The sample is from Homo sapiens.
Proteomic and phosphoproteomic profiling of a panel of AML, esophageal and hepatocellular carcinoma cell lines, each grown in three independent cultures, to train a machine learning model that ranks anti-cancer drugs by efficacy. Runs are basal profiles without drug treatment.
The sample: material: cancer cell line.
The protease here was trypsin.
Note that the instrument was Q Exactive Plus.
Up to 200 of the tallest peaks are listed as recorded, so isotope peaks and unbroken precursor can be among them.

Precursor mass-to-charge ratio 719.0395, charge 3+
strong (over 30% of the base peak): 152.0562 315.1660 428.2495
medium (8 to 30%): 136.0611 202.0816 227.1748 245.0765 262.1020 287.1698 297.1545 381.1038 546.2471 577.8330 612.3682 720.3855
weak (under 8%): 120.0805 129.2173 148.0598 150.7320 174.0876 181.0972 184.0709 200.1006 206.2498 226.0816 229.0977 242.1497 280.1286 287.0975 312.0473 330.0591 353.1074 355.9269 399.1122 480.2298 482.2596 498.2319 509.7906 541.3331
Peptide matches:
1) NSLLIAPMPTASTAQILGNNE, highly likely
Chemical formula: C92H155N25O32S | Theoretical neutral mass: 2154.0991 Da | Mass error: -1.1 ppm | Share of listed intensity explained: 60% | Bond coverage: 8 of 20 | Observed mass: 2154.097 Da | Cleavage: one end was not made by the enzyme
Fragment ions:
- 148.0598: y1+
- 262.1020: y2+
- 546.2471: y5+
- 202.0816: b2+
- 315.1660: b3+
- 428.2495: b4+
- 541.3331: b5+
- 612.3682: b6+
- 245.0765: y2-NH3+
- 184.0709: b2-H2O+
- 297.1545: b3-H2O+
- 174.0876: a2+
- 287.1698: a3+
- 200.1006: internal AQ
- 227.1748: internal LL
- 229.0977: internal PM
- 242.1497: internal QI